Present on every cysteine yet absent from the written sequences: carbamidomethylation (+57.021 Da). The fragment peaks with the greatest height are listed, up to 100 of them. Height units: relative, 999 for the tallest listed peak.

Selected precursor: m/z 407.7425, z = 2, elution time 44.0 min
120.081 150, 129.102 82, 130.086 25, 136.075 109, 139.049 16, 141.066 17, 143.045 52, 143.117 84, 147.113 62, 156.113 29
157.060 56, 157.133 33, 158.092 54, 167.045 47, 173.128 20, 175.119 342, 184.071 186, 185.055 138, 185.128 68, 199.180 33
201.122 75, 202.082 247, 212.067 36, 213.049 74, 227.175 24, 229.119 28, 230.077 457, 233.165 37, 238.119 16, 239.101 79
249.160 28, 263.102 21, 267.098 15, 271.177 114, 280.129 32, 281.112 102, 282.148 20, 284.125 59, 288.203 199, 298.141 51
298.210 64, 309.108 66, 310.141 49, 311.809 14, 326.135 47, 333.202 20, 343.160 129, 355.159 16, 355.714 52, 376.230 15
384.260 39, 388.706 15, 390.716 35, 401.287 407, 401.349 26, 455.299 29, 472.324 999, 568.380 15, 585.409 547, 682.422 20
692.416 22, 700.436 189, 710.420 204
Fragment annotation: 157.133 is internal LA-CO; 158.092 is y(1)-NH3; 175.119 is y(1); 185.128 is internal LA; 199.180 is internal LL-CO; 202.082 is a(2); 212.067 is b(2)-H2O; 213.049 is b(2)-NH3; 227.175 is internal LL; 230.077 is b(2); 271.177 is y(2)-NH3; 288.203 is y(2); 298.210 is internal LAL; 326.135 is b(3)-NH3; 343.160 is b(3); 384.260 is y(3)-NH3; 401.287 is y(3); 455.299 is y(4)-NH3; 472.324 is y(4); 568.380 is y(5)-NH3; 585.409 is y(5); 682.422 is y(6)-NH3
Best candidate: DNLALLR
Chance of being right: 45%
Not ruled out: NDIALLR (5%); NDIAIIR (5%); NDLALLR (5%); another sequence or form (40%)
Measured neutral mass: 813.470 Da

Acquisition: The digest was prepared with trypsin. Data acquired on Q Exactive HF.